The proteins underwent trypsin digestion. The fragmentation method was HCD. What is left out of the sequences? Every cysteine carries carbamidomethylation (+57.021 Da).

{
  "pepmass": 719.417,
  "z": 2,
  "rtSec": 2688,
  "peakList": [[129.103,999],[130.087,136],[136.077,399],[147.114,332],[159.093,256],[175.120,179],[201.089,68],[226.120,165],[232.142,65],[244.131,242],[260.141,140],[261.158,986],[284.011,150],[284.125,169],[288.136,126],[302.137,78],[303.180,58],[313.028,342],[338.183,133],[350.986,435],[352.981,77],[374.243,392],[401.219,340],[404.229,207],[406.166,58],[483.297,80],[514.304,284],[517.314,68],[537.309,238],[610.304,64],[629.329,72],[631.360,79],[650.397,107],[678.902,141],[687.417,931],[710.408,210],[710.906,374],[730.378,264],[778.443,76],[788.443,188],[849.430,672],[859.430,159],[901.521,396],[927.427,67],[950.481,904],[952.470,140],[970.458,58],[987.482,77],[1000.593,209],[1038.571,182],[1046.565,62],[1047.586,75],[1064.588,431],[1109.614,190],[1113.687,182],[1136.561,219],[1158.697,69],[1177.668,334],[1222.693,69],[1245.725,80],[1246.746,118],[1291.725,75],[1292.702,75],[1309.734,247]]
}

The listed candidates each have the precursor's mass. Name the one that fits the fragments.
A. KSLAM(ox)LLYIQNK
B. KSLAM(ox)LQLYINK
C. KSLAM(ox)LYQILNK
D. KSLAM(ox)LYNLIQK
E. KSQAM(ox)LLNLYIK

B = KSLAM(ox)LQLYINK. Counting the matched b and y ions gives 9 for A, 15 for B, 11 for C, 7 for D and 7 for E.

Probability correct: 99%
Peak labels:
147.11: y1
261.16: y2
374.24: y3
537.31: y4
650.40: y5
778.44: y6
1038.57: y8
1109.61: y9
1222.69: y10
1309.73: y11
788.44: b7
901.52: b8
1064.59: b9
1177.67: b10
1291.73: b11
129.10: y1-18
130.09: y1-17
244.13: y2-17
1158.70: y10-64
1245.73: y11-64
1292.70: y11-17
483.30: b5-64
1000.59: b9-64
1046.57: b9-18
687.42: precursor-64^2
710.41: precursor-18^2
710.91: precursor-17^2
136.08: imm(Y)